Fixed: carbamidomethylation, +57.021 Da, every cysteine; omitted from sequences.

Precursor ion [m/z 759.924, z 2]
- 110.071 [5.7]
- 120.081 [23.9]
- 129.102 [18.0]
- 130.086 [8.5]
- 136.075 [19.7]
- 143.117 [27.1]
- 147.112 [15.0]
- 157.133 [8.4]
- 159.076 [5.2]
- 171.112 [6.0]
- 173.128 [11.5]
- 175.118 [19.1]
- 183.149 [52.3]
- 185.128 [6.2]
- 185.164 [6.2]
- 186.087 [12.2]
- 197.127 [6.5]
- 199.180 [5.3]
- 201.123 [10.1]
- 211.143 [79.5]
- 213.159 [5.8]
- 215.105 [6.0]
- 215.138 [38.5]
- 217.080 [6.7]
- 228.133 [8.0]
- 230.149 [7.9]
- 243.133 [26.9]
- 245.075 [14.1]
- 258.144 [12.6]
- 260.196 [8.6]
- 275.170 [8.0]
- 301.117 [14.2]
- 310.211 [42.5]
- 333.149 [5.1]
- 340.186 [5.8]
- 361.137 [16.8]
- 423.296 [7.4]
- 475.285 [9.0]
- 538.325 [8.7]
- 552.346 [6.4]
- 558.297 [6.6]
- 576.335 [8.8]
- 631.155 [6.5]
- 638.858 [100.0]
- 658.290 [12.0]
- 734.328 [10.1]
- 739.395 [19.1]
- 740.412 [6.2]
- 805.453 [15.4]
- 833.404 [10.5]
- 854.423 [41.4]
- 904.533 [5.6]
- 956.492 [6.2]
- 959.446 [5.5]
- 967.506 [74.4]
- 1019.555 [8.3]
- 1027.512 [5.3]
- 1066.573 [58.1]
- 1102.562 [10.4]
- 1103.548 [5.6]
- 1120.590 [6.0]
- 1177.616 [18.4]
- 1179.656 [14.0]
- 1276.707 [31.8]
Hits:
1) LEPLVLDYTSLQK (0.99)
Mods: none; Formula: C70H115N15O22; Monoisotopic mass: 1517.8341 Da; Backbone bonds with an ion: 10 of 12; Residues the ladder does not order: L1-E2, S10-L11
Annotation:
- 110.071 [5.7] (?)
- 120.081 [23.9] (?)
- 129.102 [18.0] (y1-H2O)
- 130.086 [8.5] (y1-NH3)
- 136.075 [19.7] (imm. Y)
- 143.117 [27.1] (?)
- 147.112 [15.0] (y1)
- 157.133 [8.4] (?)
- 159.076 [5.2] (?)
- 171.112 [6.0] (?)
- 173.128 [11.5] (int(SL-CO))
- 175.118 [19.1] (?)
- 183.149 [52.3] (int(PL-CO))
- 185.128 [6.2] (?)
- 185.164 [6.2] (int(LV-CO))
- 186.087 [12.2] (?)
- 197.127 [6.5] (?)
- 199.180 [5.3] (?)
- 201.123 [10.1] (int(SL))
- 211.143 [79.5] (int(PL))
- 213.159 [5.8] (int(LV))
- 215.105 [6.0] (?)
- 215.138 [38.5] (a2)
- 217.080 [6.7] (?)
- 228.133 [8.0] (?)
- 230.149 [7.9] (?)
- 243.133 [26.9] (b2)
- 245.075 [14.1] (?)
- 258.144 [12.6] (y2-NH3)
- 260.196 [8.6] (?)
- 275.170 [8.0] (y2)
- 301.117 [14.2] (?)
- 310.211 [42.5] (int(PLV))
- 333.149 [5.1] (?)
- 340.186 [5.8] (b3)
- 361.137 [16.8] (?)
- 423.296 [7.4] (int(PLVL))
- 475.285 [9.0] (y4)
- 538.325 [8.7] (int(PLVLD))
- 552.346 [6.4] (?)
- 558.297 [6.6] (?)
- 576.335 [8.8] (y5)
- 631.155 [6.5] (?)
- 638.858 [100.0] (y11²⁺)
- 658.290 [12.0] (?)
- 734.328 [10.1] (?)
- 739.395 [19.1] (y6)
- 740.412 [6.2] (?)
- 805.453 [15.4] (?)
- 833.404 [10.5] (?)
- 854.423 [41.4] (y7)
- 904.533 [5.6] (?)
- 956.492 [6.2] (?)
- 959.446 [5.5] (?)
- 967.506 [74.4] (y8)
- 1019.555 [8.3] (?)
- 1027.512 [5.3] (?)
- 1066.573 [58.1] (y9)
- 1102.562 [10.4] (?)
- 1103.548 [5.6] (?)
- 1120.590 [6.0] (?)
- 1177.616 [18.4] (?)
- 1179.656 [14.0] (y10)
- 1276.707 [31.8] (y11)

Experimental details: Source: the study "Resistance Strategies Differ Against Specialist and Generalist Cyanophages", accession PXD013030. Recorded for this sample: organism: Synechococcus; treatment: cyanophage infection. Digest: trypsin. Acquisition details: instrument Q Exactive, fragmentation HCD.